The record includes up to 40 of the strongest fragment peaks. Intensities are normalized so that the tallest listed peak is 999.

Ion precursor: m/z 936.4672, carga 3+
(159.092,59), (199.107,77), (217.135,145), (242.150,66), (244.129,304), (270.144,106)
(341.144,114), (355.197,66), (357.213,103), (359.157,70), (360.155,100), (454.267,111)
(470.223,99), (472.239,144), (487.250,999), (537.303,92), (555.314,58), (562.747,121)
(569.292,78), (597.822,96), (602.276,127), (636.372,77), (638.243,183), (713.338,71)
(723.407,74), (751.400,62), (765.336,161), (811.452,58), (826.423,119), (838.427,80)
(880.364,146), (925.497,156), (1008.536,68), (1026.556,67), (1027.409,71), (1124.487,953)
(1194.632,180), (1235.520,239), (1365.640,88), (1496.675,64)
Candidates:
#1 SGVIDPGSIVTVSVMLQPFDYDPNEK, confident, 99%
Modifications: none
Molecular formula: C125H195N29O42S
Bonds covered: 14 of 25
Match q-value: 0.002
Source protein: Vesicle-associated membrane protein-associated protein A (Vapa, Q9Z270)
Location: 65-90
Protein's organism: Rattus norvegicus
Measured neutral mass: 2806.380 Da
Termini: one end was not made by the enzyme
Order not fixed by the main ion series: S1-V3, G7-S8, T11-V14, L16-Q17, P18-F19, P23-K26
Annotation:
y4+: 487.250
y5+: 602.276
y6+: 765.336
y7+: 880.364
y9+: 1124.487
y9++: 562.747
y11+: 1365.640
y12+: 1496.675
b3+: 244.129
b4+: 357.213
b5+: 472.239
b6+: 569.292
b8+: 713.338
b9+: 826.423
b10+: 925.497
y4-NH3+: 470.223
y10-NH3+: 1235.520
b11-H2O+: 1008.536
b13-H2O+: 1194.632
int LQ: 242.150
int PNE: 341.144
int PGSI: 355.197
int PFD: 360.155
int PGSIV: 454.267
int PGSIVT: 555.314
int PFDYD: 638.243

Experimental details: This sample is of Rattus norvegicus origin. Experimental condition: material: beta cell line (insulinoma cells); extract: anti-FLAG co-immunoprecipitate, on-bead tryptic digest. Proteins were subjected to digestion with trypsin. Spectra were acquired by HCD fragmentation; the instrument was Q Exactive.